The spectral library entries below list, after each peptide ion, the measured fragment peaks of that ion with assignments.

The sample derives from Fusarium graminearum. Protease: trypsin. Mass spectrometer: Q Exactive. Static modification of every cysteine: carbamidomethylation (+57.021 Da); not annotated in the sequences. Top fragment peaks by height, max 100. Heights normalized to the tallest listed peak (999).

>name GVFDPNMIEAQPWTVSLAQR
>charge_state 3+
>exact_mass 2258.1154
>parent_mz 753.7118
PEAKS
157.097 95 = b2 / 159.079 26 / 159.092 97 = Imm-W / 169.134 36
173.129 71 = internal-TV-CO / 175.119 137 = y1 / 183.077 41 / 197.129 57
200.103 87 = internal-AQ / 201.123 77 = internal-TV / 212.103 186 = internal-PN / 227.176 44
233.129 35 / 243.135 67 = internal-IE / 256.146 191 = internal-PW-CO / 261.124 54
263.103 81 = internal-FD / 272.089 29 / 274.104 67 / 284.140 192 = internal-PW
286.151 31 = b3-H2O / 303.179 41 = y2 / 304.167 37 = b3 / 311.136 28
314.173 33 = internal-IEA / 326.244 32 / 327.131 47 = internal-DPN / 340.160 32
343.144 190 = internal-PNM / 357.187 59 = y3-NH3 / 367.178 74 = internal-PWT-H2O / 374.215 154 = y3
385.186 86 = internal-PWT / 387.197 26 / 389.215 30 / 411.205 43
419.195 55 = b4 / 428.233 49 / 456.227 97 = internal-PNMI / 458.171 47 = internal-DPNM
473.149 32 / 474.223 49 / 487.301 125 = y4 / 489.235 57
520.290 83 = y9-H2O++ / 529.299 119 = y9++ / 568.249 28 / 569.294 26
571.263 45 / 573.271 27 / 574.332 465 = y5 / 584.317 56 = y10-H2O++
585.266 105 / 586.277 31 / 588.308 28 / 605.245 51
614.304 33 / 630.289 30 = b6 / 656.307 64 = internal-PNMIEA / 660.312 41
673.405 358 = y6 / 676.366 84 / 700.303 28 / 704.387 27
704.881 34 / 718.328 59 / 756.436 35 = y7-H2O / 761.329 115 = b7
771.343 48 / 774.449 836 = y7 / 784.364 86 / 788.378 31
789.456 77 / 790.444 29 / 853.462 31 / 874.412 79 = b8
902.535 47 / 910.511 30 / 918.534 69 / 942.522 31 = y8-H2O
943.518 49 / 960.529 256 = y8 / 986.443 27 = b9-NH3 / 1003.456 77 = b9
1013.533 26 / 1015.610 57 / 1033.557 31 / 1039.571 76 = y9-H2O
1057.583 999 = y9 / 1074.501 37 = b10 / 1086.655 57 / 1146.653 52
1147.632 34 / 1168.619 37 = y10-NH3 / 1185.632 51 = y10 / 1202.561 98 = b11
1239.646 31 = y11-NH3 / 1256.692 73 = y11 / 1257.680 34 / 1385.729 62 = y12
Estimated confidence: confident